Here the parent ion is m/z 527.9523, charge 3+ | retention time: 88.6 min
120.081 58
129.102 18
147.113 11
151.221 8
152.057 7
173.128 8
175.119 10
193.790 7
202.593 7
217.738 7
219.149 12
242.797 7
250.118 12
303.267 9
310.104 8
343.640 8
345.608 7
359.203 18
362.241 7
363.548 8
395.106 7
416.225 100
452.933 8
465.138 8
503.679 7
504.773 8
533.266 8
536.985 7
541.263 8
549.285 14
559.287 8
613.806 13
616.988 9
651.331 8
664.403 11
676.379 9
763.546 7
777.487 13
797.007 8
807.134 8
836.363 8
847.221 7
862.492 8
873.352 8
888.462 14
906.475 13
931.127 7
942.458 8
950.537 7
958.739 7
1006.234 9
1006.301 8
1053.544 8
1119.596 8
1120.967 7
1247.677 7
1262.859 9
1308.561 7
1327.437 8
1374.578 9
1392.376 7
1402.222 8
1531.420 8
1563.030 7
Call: FVKPAFDTFIGPSR (high)
Calculated mass: 1580.8351 Da; Precursor mass error: -0.0 ppm; Explained intensity: 35%; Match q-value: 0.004; Protein match: Uridine kinase (CHLRE_16g681850v5, A0A2K3CV13); Location: 197-210; Taxon: Chlamydomonas reinhardtii; Neutral mass: 1580.835 Da
Assignments:
120.081 Imm-F
175.119 y1+
219.149 a2+
359.203 y3+
416.225 y4+
676.379 y6+
888.462 b8-H2O+
906.475 b8+
1053.544 b9+

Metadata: Sample origin: Chlamydomonas reinhardtii. The proteins had been digested by trypsin. MS instrument: Orbitrap Fusion.